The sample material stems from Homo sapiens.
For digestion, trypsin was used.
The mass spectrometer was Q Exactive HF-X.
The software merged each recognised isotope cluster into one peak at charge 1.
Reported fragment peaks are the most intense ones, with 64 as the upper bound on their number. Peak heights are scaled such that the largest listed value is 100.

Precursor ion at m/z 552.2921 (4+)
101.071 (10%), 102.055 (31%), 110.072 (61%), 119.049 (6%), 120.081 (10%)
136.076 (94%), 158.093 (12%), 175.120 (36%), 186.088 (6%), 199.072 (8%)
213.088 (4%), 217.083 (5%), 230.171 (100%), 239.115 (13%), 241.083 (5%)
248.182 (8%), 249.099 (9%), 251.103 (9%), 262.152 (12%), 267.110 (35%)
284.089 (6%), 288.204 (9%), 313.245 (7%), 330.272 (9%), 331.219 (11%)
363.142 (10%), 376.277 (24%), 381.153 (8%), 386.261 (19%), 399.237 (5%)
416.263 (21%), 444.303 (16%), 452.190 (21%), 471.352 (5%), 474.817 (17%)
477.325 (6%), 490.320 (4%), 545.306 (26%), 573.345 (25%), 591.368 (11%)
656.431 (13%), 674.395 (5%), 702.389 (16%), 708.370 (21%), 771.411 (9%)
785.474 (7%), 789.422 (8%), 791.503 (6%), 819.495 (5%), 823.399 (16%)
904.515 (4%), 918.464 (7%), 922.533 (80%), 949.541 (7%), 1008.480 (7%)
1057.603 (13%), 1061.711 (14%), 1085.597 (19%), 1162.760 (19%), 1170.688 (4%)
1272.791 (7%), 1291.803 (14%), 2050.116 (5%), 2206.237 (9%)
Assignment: HENAIK[TMT6plex]YLGQDYEQLR, very high
Theoretical neutral mass: 2205.1381 Da
Precursor error: +0.5 ppm
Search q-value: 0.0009
Species: Homo sapiens
Measured neutral mass: 2205.139 Da
Order not fixed by the main ion series: H1-E2, I5-K6, G9-Q10
Matched peaks: {"175.12": "y1", "288.20": "y2", "416.26": "y3", "545.31": "y4", "708.37": "y5", "823.40": "y6", "1008.48": "y8", "267.11": "b2", "381.15": "b3", "452.19": "b4", "922.53": "b6", "1085.60": "b7", "158.09": "y1-NH3", "399.24": "y3-NH3", "249.10": "b2-H2O", "363.14": "b3-H2O", "239.12": "a2", "1057.60": "a7", "186.09": "internal NA", "471.35": "internal IK[TMT6plex]", "656.43": "internal NAIK[TMT6plex]", "101.07": "Q immonium", "102.06": "E immonium", "110.07": "H immonium", "136.08": "Y immonium", "230.17": "whole tag"}